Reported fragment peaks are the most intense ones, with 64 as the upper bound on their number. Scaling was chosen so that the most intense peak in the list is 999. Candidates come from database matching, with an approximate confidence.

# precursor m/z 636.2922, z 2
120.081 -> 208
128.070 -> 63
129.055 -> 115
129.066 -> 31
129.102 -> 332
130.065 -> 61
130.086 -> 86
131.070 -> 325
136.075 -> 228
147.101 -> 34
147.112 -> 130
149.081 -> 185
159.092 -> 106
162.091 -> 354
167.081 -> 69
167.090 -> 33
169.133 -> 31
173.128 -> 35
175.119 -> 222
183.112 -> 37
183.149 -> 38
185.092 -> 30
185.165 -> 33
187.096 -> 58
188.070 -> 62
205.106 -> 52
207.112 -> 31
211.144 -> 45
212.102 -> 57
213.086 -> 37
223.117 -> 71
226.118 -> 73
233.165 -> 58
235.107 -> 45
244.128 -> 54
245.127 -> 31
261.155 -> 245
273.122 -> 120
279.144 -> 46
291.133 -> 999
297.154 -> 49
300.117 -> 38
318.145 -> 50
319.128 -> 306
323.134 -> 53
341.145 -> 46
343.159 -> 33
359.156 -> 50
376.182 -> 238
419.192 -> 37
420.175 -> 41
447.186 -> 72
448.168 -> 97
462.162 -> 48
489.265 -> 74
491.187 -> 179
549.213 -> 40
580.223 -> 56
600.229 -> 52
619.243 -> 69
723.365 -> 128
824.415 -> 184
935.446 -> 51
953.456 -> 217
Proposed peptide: (+26)-EYETSFIDNK
Assignment confidence: 0.90
Next best: none
Theoretical neutral mass: 1270.5717 Da
Mass error: -1.5 ppm
Share of listed intensity explained: 55%
Backbone bonds with an ion: 7 of 9
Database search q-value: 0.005
Fragment matches: y1 (147.11), y2 (261.16), y3 (376.18), y4 (489.27), y6 (723.37), y7 (824.42), y8 (953.46), b2 (319.13), b3 (448.17), b4 (549.21), y1-18 (129.10), y1-17 (130.09), y2-17 (244.13), y3-17 (359.16), y8-18 (935.45), a1 (128.07), a2 (291.13), a3 (420.18), int. SF-28 (207.11), int. SF (235.11), int. IDN (343.16), F immonium (120.08), Y immonium (136.08)

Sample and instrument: The biological material was derived from Marchantia polymorpha. Peptides were produced with trypsin as the protease. Instrument used: Orbitrap Exploris 480. Fragmentation used: HCD.